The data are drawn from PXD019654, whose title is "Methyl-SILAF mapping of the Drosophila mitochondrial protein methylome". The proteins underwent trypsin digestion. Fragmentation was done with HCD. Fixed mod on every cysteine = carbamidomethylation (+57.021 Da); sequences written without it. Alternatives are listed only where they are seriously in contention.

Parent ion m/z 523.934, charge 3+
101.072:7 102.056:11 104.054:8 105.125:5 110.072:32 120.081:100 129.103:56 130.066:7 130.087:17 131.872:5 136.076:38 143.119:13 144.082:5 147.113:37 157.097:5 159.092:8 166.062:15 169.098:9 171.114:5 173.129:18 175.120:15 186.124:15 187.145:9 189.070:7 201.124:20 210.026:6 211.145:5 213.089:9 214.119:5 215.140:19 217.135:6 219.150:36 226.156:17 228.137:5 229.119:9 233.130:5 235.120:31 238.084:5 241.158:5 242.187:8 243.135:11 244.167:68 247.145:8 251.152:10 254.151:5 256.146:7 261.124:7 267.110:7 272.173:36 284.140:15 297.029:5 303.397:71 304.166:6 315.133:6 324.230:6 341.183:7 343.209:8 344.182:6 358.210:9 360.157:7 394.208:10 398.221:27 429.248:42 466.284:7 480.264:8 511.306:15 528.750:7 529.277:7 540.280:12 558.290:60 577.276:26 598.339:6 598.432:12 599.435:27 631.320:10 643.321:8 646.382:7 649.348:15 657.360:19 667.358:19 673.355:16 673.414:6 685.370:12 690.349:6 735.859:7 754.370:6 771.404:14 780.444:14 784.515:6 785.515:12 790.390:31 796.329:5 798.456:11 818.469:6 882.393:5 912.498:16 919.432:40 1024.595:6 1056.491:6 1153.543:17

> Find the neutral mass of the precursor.
(m/z − 1.00728) × 3 = 1568.780 Da.

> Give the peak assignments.
175.120 -> y1 +R; 272.173 -> y2 +P; 343.209 -> y3 +A; 529.277 -> y5 +GE; 643.321 -> y6 +N; 790.390 -> y7 +F; 919.432 -> y8 +E; 1056.491 -> y9 +H; 528.750 -> y9²⁺; 1153.543 -> y10 +P; 577.276 -> y10²⁺; 735.859 -> y13²⁺ +FGI; 247.145 -> b2 +VF; 304.166 -> b3 +G; 219.150 -> a2; 102.056 -> Imm-E; 110.072 -> Imm-H; 120.081 -> Imm-F

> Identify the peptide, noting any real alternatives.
{"VFGIPHEFNGEAPR": 0.99}

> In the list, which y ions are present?
y1, y2, y3, y5, y6, y7, y8, y9, y10 and y13.

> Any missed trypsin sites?
Zero.

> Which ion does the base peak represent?
Ion Imm-F is the peak at m/z 120.081: the immonium ion of phenylalanine.